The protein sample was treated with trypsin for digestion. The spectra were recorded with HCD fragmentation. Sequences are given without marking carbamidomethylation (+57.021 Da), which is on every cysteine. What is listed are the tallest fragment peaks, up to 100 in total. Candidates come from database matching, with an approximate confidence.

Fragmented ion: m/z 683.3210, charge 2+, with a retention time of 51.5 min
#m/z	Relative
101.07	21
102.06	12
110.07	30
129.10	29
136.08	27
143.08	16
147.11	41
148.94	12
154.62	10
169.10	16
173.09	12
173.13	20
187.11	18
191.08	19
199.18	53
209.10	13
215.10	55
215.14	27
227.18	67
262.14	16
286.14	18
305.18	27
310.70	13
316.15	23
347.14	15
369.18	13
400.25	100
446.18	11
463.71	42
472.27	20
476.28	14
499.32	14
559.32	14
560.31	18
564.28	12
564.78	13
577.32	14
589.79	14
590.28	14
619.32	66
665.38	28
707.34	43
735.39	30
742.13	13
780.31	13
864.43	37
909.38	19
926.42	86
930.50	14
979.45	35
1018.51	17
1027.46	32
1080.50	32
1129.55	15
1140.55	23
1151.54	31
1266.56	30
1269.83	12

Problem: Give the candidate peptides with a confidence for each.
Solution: VDATDESATSLEK (99%)

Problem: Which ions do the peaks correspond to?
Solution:
102.06  Imm-E
129.10  y1-H2O
147.11  y1
187.11  a2
215.10  b2
286.14  b3
369.18  b4-H2O
577.32  y5
735.39  y7
864.43  y8
979.45  y9
1080.50  y10
1151.54  y11
1266.56  y12